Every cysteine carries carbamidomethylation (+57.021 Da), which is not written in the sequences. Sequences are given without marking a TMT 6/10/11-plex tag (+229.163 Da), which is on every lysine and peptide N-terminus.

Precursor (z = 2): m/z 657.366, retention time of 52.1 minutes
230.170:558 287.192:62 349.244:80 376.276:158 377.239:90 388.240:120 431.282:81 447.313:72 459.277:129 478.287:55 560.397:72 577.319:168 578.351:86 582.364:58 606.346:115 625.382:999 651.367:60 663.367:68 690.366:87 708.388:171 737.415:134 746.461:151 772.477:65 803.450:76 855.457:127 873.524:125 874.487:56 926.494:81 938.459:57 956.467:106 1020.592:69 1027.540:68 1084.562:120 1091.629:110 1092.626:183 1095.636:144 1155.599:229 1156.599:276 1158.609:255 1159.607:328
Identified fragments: 230.170 whole tag, 287.192 b1, 376.276 y1, 388.240 b2, 431.282 a3, 459.277 b3, 577.319 y2-NH3, 578.351 a4, 606.346 b4, 651.367 y3, 663.367 b5, 708.388 y4, 855.457 y5, 926.494 y6, 938.459 b7, 1027.540 y7
Possible sequences:
  GTAFGGW(diox)K	high, 90%
Molecular formula: C55[13C]8H94N12[15N]2O16; Calculated monoisotopic mass: 1312.7181 Da; Source protein: Alcohol dehydrogenase class-3 (Adh5, P28474); Location: 316-323; Residues the ladder does not order: G6-W7

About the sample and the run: Sample source (organism): Mus musculus. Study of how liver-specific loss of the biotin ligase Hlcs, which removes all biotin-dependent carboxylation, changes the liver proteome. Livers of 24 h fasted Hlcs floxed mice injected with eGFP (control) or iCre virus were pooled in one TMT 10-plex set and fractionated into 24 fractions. Experimental condition: run type: fraction series; material: liver; genotype: Hlcs floxed; time: 24 h fasted; tmt mix: eGFP-injected control and iCre-injected Hlcs liver knockout; fraction: 12. The peptides come from proteins digested with trypsin. Fragmentation: HCD; instrument: Orbitrap Fusion Lumos.